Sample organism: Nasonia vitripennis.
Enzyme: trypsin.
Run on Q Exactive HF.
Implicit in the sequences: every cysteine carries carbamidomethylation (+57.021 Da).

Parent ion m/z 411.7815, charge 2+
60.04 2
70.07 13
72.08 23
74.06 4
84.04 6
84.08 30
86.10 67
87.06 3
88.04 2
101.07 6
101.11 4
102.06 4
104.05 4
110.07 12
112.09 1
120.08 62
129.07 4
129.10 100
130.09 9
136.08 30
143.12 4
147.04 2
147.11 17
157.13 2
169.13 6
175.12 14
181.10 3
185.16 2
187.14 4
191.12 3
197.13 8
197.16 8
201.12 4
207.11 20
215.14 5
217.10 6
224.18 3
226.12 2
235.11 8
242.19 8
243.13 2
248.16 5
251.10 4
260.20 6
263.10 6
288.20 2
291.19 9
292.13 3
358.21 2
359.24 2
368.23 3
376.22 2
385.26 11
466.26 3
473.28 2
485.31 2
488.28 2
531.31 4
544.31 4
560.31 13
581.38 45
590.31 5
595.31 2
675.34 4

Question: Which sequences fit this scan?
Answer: KIPVPIR, probability 0.85; else other, probability 0.15

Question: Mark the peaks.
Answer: 70.07 (immonium P), 72.08 (immonium V), 84.08 (immonium K-NH3), 86.10 (immonium L/I), 101.11 (a1), 112.09 (immonium R-NH3), 175.12 (y1), 224.18 (b2-H2O), 242.19 (b2), 288.20 (y2), 291.19 (y5++), 368.23 (y3-NH3), 385.26 (y3), 581.38 (y5)

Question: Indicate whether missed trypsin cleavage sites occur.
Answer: Count: 1. Location: after K1.